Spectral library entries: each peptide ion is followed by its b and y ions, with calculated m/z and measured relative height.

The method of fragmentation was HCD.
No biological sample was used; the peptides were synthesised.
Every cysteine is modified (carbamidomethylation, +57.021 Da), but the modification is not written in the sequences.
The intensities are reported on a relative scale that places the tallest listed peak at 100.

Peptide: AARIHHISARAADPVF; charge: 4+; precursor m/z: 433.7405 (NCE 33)
734.400[12.0] b(14)^2
686.385[78.0] b(6)
685.874[100.0] b(13)^2
628.360[5.0] b(12)^2
592.842[1.0] b(11)^2
557.323[2.0] b(10)^2
549.326[32.0] b(5)
489.936[8.0] b(14)^3
479.272[1.0] b(9)^2
457.585[82.0] b(13)^3
443.754[2.0] b(8)^2
419.243[3.0] b(12)^3
412.267[1.0] b(4)
400.238[8.0] b(7)^2
371.884[2.0] b(10)^3
343.696[28.0] b(6)^2
299.183[4.0] b(3)
275.166[2.0] b(5)^2
166.086[55.0] y(1)

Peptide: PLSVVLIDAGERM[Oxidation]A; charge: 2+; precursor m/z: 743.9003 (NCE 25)
1389.741[2.9] y(13)
1276.657[44.1] y(12)
1250.710[2.9] b(12)
1189.625[11.8] y(11)
1094.609[2.9] b(11)
1090.556[58.8] y(10)
991.488[100.0] y(9)
908.545[8.8] b(9)
878.404[79.4] y(8)
837.508[14.7] b(8)
765.320[85.3] y(7)
722.481[23.5] b(7)
699.376[23.5] b(13)^2
650.293[38.2] y(6)
625.859[5.9] b(12)^2
609.397[58.8] b(6)
579.255[26.5] y(5)
522.234[5.9] y(4)
496.313[73.5] b(5)
397.245[55.9] b(4)
393.191[8.8] y(3)
298.176[35.3] b(3)
237.090[5.9] y(2)
211.144[38.2] b(2)

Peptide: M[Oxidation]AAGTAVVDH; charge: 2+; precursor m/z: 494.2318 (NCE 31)
840.421[11.0] y(9)
832.387[2.0] b(9)
769.384[43.0] y(8)
698.347[39.0] y(7)
641.325[8.0] y(6)
540.278[15.0] y(5)
469.241[13.0] y(4)
370.172[26.0] y(3)
347.138[2.0] b(4)
290.117[24.0] b(3)
271.104[32.0] y(2)
219.080[66.0] b(2)
156.077[100.0] y(1)

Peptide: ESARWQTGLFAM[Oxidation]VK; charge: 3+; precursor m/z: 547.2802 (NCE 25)
1029.511[4.0] b(9)
916.427[11.0] b(8)
882.475[24.0] y(8)
859.406[2.0] b(7)
781.428[38.0] y(7)
758.358[7.0] b(6)
755.895[10.0] y(13)^2
724.406[22.0] y(6)
712.379[16.0] y(12)^2
676.861[4.0] y(11)^2
611.322[100.0] y(5)
515.259[6.0] b(9)^2
464.254[40.0] y(4)
458.717[4.0] b(8)^2
444.220[2.0] b(4)
441.741[4.0] y(8)^2
430.206[3.0] b(7)^2
393.217[7.0] y(3)
379.683[3.0] b(6)^2
362.707[7.0] y(6)^2
306.165[26.0] y(5)^2
246.181[3.0] y(2)
217.082[3.0] b(2)
147.113[3.0] y(1)

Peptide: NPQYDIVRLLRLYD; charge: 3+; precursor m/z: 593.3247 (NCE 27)
832.462[15.7] y(13)^2
792.461[2.0] y(6)
783.936[51.0] y(12)^2
719.906[100.0] y(11)^2
638.375[33.4] y(10)^2
580.861[31.4] y(9)^2
550.298[3.9] b(9)^2
524.319[13.7] y(8)^2
474.785[7.8] y(7)^2
340.162[7.8] b(3)
212.103[5.9] b(2)
134.045[3.9] y(1)

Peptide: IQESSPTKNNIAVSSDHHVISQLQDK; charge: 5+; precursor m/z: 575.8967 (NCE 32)
1204.643[5.0] y(10)
1099.538[15.0] b(10)
1067.584[16.0] y(9)
985.495[5.0] b(9)
930.525[21.0] y(8)
921.462[4.0] y(25)^3
888.966[5.0] y(16)^2
871.452[3.0] b(8)
836.413[5.0] b(16)^2
832.424[74.0] y(15)^2
831.457[33.0] y(7)
796.905[81.0] y(14)^2
778.899[3.0] b(15)^2
777.740[7.0] y(21)^3
747.371[100.0] y(13)^2
718.373[45.0] y(6)
703.855[21.0] y(12)^2
682.340[3.0] b(19)^3
660.339[10.0] y(11)^2
642.333[8.0] b(12)^2
631.341[7.0] y(5)
606.815[7.0] b(11)^2
602.825[31.0] y(10)^2
555.285[16.0] y(15)^3
550.273[79.0] b(10)^2
545.257[8.0] b(5)
534.296[12.0] y(9)^2
531.606[3.0] y(14)^3
503.282[22.0] y(4)
498.583[6.0] y(13)^3
493.251[10.0] b(9)^2
458.225[4.0] b(4)
390.198[17.0] y(3)
371.193[14.0] b(3)
262.140[19.0] y(2)
242.150[62.0] b(2)
147.113[18.0] y(1)